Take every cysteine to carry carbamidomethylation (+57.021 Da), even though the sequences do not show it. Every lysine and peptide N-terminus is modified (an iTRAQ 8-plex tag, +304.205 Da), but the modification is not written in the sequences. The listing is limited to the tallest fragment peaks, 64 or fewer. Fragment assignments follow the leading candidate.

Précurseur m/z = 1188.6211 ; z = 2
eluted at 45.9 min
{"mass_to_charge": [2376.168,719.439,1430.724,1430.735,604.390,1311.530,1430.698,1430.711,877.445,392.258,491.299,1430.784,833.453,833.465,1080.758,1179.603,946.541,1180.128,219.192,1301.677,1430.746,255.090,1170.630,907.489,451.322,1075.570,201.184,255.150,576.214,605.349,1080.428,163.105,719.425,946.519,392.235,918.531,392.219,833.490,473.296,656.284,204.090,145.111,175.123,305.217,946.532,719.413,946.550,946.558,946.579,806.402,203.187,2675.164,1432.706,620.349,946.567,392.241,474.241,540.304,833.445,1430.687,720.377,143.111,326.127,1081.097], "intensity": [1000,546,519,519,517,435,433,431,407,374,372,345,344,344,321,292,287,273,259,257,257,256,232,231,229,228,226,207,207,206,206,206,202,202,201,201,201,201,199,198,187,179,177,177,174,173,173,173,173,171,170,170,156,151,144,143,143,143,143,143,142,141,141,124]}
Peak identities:
y5: 605.349
y7 +NS: 806.402
y8 +A: 877.445
y10 +VV: 1075.570
y13 +PEE: 1430.724
b1 +S: 392.241
b2 +V: 491.299
b3 +I: 604.390
b4 +D: 719.425
b5 +N: 833.465
b6 +L: 946.550
b9 +PEE: 1301.677
y2-17: 255.150
b2-18: 473.296
parent-18^2: 1179.603
parent-17^2: 1180.128
Plausible peptides:
1. SVIDNLPEEVVANSYGLPR: 99%
Molecular formula: C98[13C]7H170N27[15N]O34
Monoisotopic mass: 2375.2639 Da
Error: -15.3 ppm
Share of listed intensity explained: 28%
Backbone bonds with an ion: 10 of 18
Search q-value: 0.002
Observed mass: 2375.228 Da
Order not fixed by the main ion series: P7-E9, N13-S14, Y15-R19

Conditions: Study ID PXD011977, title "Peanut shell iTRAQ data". The sample was obtained from Arachis hypogaea. Conditions of this sample: run type: fraction series; material: shell; extract: high-pH reversed-phase peptide fraction; itraq channels: mixed treatment conditions. The enzyme used for digestion was trypsin. What were the spectra measured on? TripleTOF 5600.